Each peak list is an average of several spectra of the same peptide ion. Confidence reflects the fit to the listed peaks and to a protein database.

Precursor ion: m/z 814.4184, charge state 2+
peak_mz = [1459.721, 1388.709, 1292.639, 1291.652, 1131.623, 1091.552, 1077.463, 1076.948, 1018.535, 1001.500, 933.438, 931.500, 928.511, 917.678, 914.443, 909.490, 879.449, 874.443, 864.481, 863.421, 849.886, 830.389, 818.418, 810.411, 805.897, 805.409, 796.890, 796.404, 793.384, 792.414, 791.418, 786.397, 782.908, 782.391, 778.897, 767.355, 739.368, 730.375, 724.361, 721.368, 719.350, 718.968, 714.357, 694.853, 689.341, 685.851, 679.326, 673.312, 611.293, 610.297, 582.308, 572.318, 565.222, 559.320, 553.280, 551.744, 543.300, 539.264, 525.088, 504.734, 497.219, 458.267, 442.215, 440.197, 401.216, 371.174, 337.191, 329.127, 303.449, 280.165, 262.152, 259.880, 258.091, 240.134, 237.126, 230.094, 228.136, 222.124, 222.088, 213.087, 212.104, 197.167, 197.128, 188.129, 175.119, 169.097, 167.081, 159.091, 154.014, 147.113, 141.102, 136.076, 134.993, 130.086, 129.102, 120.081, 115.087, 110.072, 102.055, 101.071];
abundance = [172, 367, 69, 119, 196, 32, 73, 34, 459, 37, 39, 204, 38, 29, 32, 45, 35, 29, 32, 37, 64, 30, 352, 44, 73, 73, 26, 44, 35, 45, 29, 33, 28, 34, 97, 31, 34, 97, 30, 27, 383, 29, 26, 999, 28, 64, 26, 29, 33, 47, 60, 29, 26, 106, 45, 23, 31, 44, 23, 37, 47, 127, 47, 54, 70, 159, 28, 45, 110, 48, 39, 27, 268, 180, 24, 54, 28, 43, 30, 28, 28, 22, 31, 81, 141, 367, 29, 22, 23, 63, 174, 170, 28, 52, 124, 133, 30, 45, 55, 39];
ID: APAPC[+57.0215]LSLVC[+57.0215]TPVSR
Confidence: near certain
Next best: none close
Formula: C69H118N20O21S2; Calculated monoisotopic mass: 1626.8222 Da
Assigned peaks:
  175.119 y1+
  262.152 y2+
  458.267 y4+
  559.320 y5+
  719.350 y6+
  818.418 y7+
  931.500 y8+
  1018.535 y9+
  1131.623 y10+
  1291.652 y11+
  1388.709 y12+
  694.853 y12++
  1459.721 y13+
  730.375 y13++
  778.897 y14++
  169.097 b2+
  240.134 b3+
  337.191 b4+
  497.219 b5+
  610.297 b6+
  810.411 b8+
  909.490 b9+
  1001.500 y9-NH3+
  685.851 y12-H2O++
  721.368 y13-H2O++
  222.124 b3-H2O+
  679.326 b7-H2O+
  792.414 b8-H2O+
  141.102 a2+
  582.308 a6+
  805.409 p-H2O++
  805.897 p-NH3++
  197.128 PV internal
  230.094 PC[+57.0215]-CO internal
  258.091 PC[+57.0215] internal
  329.127 APC[+57.0215] internal
  371.174 PC[+57.0215]L internal
  442.215 APC[+57.0215]L internal
  539.264 PAPC[+57.0215]L internal
  611.293 b6+ isotope
  1292.639 y11+ isotope

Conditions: Derived from Escherichia coli. Precursors were fragmented using HCD.